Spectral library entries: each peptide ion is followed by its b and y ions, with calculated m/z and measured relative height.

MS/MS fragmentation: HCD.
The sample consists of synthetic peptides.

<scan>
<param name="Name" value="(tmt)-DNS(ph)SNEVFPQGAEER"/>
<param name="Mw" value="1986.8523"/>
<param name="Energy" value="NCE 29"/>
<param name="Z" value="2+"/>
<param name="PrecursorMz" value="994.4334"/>
<mz_values>175.119 304.162 345.197 433.204 459.240 504.241 561.263 786.374 933.442 956.356 1032.511 1055.424 1161.553 1202.493 1275.596 1362.628 1643.670</mz_values>
<intensity_values>38 33 68 5 15 6 17 100 49 14 23 22 10 30 6 22 6</intensity_values>
<label>"y1+" "y2+" "b1+" "y3+" "b2+" "y4+" "y5+" "y7+" "y8+" "b6+" "y9+" "b7+" "y10+" "b8+" "y11+" "y12+" "y14+"</label>
</scan>

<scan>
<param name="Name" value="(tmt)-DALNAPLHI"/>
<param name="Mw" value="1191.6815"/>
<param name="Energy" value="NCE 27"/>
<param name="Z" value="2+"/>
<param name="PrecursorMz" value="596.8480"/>
<mz_values>269.161 345.197 382.245 416.234 479.298 529.318 531.301 550.335 643.361 664.378 714.398 811.451 848.499 924.535</mz_values>
<intensity_values>61 3 2 2 19 4 100 3 13 1 39 5 2 67</intensity_values>
<label>"y2+" "b1+" "y3+" "b2+" "y4+" "b3+" "b8++" "y5+" "b4+" "y6+" "b5+" "b6+" "y8+" "b7+"</label>
</scan>

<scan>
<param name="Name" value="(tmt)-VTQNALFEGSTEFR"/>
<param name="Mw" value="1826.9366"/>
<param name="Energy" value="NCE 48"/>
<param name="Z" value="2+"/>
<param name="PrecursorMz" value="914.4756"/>
<mz_values>175.119 322.187 329.239 430.286 451.230 552.278 558.345 639.310 672.388 696.331 743.425 825.374 856.509 972.442 1156.563 1270.606</mz_values>
<intensity_values>93 92 100 41 8 6 43 6 78 25 52 4 23 5 3 3</intensity_values>
<label>"y1+" "y2+" "b1+" "b2+" "y3+" "y4+" "b3+" "y5+" "b4+" "y6+" "b5+" "y7+" "b6+" "y8+" "y10+" "y11+"</label>
</scan>

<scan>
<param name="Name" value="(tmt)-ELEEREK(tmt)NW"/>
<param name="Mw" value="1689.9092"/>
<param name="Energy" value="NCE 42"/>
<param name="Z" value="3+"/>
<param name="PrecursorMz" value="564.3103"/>
<mz_values>205.097 359.213 443.745 472.297 481.274 545.796 601.339 666.859 676.398 730.382 805.441 1015.526</mz_values>
<intensity_values>11 71 11 66 21 35 100 38 22 35 20 13</intensity_values>
<label>"y1+" "b1+" "b5++" "b2+" "y5++" "y6++" "b3+" "y8++" "y3+" "b4+" "y4+" "b6+"</label>
</scan>

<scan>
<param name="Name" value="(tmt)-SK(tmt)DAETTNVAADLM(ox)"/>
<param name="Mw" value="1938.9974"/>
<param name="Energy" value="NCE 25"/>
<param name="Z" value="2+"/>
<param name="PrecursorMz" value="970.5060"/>
<mz_values>166.053 279.137 394.164 465.201 536.238 596.335 635.307 653.356 674.460 702.890 738.409 773.927 789.487 831.441 887.983 989.567 1090.615 1151.525 1191.662 1305.705 1404.773 1475.811 1546.848 1661.875</mz_values>
<intensity_values>10 13 5 7 8 2 2 9 1 24 28 30 13 100 63 5 2 2 3 5 12 8 5 3</intensity_values>
<label>"y1+" "y2+" "y3+" "y4+" "y5+" "b7++" "y6+" "b8++" "b2+" "b9++" "b10++" "b11++" "b3+" "b12++" "b13++" "b5+" "b6+" "y11+" "b7+" "b8+" "b9+" "b10+" "b11+" "b12+"</label>
</scan>

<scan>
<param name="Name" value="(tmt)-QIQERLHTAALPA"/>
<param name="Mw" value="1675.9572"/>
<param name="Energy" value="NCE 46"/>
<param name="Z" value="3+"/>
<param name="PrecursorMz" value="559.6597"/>
<mz_values>187.108 300.192 358.229 397.232 442.761 471.313 499.303 567.833 599.371 618.357 653.875 689.394 728.414</mz_values>
<intensity_values>100 2 13 7 13 5 7 15 3 10 12 3 2</intensity_values>
<label>"y2+" "y3+" "b1+" "y8++" "b5++" "b2+" "b6++" "b7++" "b3+" "b8++" "b9++" "b10++" "b4+"</label>
</scan>

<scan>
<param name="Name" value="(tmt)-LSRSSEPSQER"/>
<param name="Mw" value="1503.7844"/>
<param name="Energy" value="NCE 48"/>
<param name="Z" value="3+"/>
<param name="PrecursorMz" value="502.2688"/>
<mz_values>175.119 293.697 304.162 308.656 337.213 343.254 373.177 380.729 430.286 432.220 445.251 460.209 493.777 519.252 537.293 538.260 616.305 745.348 760.451 832.380 889.494 919.412 1073.579</mz_values>
<intensity_values>100 12 9 3 3 35 3 7 19 6 29 3 7 34 4 1 61 3 1 7 5 10 1</intensity_values>
<label>"y1+" "b3++" "y2+" "y5++" "b4++" "b1+" "y6++" "b5++" "b2+" "y3+" "b6++" "y8++" "b7++" "y4+" "b8++" "y9++" "y5+" "y6+" "b5+" "y7+" "b6+" "y8+" "b8+"</label>
</scan>